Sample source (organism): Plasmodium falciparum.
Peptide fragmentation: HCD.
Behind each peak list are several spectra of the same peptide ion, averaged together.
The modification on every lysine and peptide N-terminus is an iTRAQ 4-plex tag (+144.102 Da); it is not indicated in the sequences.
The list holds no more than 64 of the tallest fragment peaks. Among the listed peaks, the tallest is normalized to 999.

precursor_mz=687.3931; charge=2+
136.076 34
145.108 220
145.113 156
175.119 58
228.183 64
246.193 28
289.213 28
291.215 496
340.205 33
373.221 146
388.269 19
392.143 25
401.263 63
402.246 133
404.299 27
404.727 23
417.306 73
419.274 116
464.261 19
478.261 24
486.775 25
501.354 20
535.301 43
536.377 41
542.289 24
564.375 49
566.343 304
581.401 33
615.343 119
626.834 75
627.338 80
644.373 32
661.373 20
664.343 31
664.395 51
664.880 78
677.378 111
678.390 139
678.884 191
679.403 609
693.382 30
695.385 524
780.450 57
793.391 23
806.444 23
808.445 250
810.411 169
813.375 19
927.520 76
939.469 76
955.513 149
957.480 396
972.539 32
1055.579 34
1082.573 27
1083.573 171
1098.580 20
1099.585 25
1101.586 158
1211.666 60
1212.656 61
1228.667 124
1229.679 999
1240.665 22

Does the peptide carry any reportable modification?
Modifications to report: none.

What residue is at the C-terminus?
Lysine (K).

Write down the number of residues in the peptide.
It has 7 residues.

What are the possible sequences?
KFDEFQK
Assignment confidence: 0.99

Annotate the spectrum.
145.11 is tag ion, 291.22 is y1, 392.14 is internal FDE, 401.26 is y2-H2O, 402.25 is y2-NH3, 404.73 is b4^2+, 417.31 is b1, 419.27 is y2, 478.26 is b5^2+, 536.38 is a2, 542.29 is b6^2+, 564.38 is b2, 566.34 is y3, 677.38 is y4-H2O, 678.39 is precursor-H2O^2+, 678.88 is precursor-NH3^2+, 679.40 is b3, 695.39 is y4, 780.45 is a4, 793.39 is y5-NH3, 808.45 is b4, 810.41 is y5, 927.52 is a5, 939.47 is y6-H2O, 955.51 is b5, 957.48 is y6, 1055.58 is a6, 1083.57 is b6

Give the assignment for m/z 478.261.
m/z 478.261 represents b5^2+, namely the first 5 residues (KFDEF), charge 2+.

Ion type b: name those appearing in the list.
b1, b2, b3, b4, b5 and b6.

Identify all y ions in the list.
y1, y2, y3, y4, y5 and y6.